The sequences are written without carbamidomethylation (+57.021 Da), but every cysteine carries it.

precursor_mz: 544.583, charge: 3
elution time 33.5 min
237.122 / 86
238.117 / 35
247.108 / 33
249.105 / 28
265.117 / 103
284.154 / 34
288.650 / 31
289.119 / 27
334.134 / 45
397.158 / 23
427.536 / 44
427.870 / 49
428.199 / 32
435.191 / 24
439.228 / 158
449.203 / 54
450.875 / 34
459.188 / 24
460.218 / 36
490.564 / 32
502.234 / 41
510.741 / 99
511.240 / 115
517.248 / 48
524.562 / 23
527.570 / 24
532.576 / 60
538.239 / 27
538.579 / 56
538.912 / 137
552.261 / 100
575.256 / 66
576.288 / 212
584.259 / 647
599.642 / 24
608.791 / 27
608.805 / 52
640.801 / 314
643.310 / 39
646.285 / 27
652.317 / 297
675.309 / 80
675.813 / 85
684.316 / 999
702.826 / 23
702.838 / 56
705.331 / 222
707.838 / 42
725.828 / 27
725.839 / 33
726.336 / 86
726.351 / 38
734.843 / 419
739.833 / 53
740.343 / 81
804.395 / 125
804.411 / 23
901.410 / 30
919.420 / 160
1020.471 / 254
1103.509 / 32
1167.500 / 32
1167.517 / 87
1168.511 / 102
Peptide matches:
1) YTSIM[+15.9949]TDVEHYTR | almost certain
Molecular formula: C70H106N18O25S | Matched intensity: 86% | Cleavages seen: 10 of 12 | Protein's organism: Candidatus Lokiarchaeum | Observed mass: 1630.727 Da
Ions assigned: 684.316 is y11^2, 584.259 is y9^2, 734.843 is y12^2, 640.801 is y10^2, 652.317 is y11-CH4SO^2, 1020.471 is y8, 705.331 is y5, 576.288 is y4, 919.420 is y7, 439.228 is y3, 538.912 is precursor-NH3^3, 804.395 is y6, 511.240 is y8^2 13C, 265.117 is b2, 1168.511 is y9 13C, 552.261 is y9-CH4SO^2, 510.741 is y8^2, 1167.517 is y9, 726.336 is y12-NH3^2, 237.122 is a2, 675.813 is y11-NH3^2, 675.309 is y11-H2O^2, 575.256 is y9-H2O^2, 538.579 is precursor-H2O^3, 702.838 is y12-CH4SO^2, 449.203 is int(TSIM[+15.9949]), 608.805 is y10-CH4SO^2, 427.870 is y10^3 13C, 334.134 is b3-H2O, 427.536 is y10^3, 502.234 is y8-NH3^2, 460.218 is y7^2, 725.839 is y12-H2O^2, 247.108 is b2-H2O, 1103.509 is y9-CH4SO, 288.650 is y4^2, 901.410 is y7-H2O

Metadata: Taxonomy: Candidatus Lokiarchaeum ossiferum. Conditions of this sample: material: formaldehyde-crosslinked cell lysate; treatment: anti-Lokiactin antibody pull-down; extract: immunoprecipitation, on-bead digest. Proteins were cut into peptides with trypsin. The mass spectrometer was timsTOF HT.